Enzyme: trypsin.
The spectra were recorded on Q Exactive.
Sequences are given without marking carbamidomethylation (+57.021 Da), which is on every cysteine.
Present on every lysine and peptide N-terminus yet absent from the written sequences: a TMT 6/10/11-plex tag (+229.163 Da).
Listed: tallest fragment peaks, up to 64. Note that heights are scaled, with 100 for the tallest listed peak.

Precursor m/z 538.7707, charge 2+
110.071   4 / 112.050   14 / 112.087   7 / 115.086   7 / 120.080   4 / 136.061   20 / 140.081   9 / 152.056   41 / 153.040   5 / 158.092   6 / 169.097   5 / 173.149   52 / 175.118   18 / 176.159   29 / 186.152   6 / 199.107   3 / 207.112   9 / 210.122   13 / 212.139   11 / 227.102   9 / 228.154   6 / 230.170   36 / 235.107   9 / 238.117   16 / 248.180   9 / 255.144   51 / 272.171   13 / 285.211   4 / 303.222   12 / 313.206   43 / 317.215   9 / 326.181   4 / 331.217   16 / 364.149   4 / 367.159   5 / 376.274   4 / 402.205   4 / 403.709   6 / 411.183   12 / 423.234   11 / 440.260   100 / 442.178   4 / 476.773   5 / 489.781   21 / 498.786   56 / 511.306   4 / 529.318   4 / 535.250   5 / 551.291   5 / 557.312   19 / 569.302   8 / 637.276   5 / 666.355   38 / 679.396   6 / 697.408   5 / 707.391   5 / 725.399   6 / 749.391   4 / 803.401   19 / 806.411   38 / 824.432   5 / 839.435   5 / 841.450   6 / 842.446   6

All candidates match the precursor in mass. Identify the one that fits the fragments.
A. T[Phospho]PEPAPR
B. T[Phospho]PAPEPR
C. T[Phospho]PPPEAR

The peptide is T[Phospho]PEPAPR (A).

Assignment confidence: confident, 99%
Fragment ions:
R-NH3 immonium 112.09
y_1-NH3 158.09
y_1 175.12
intact tag 230.17
y_2-NH3 255.14
y_2 272.17
y_3-NH3 326.18
b_1 411.18
y_4-NH3 423.23
y_4 440.26
precursor-H3PO4^2+ 489.78
y_5-H2O 551.29
y_5 569.30
b_3 637.28
y_6 666.36
b_5-H3PO4 707.39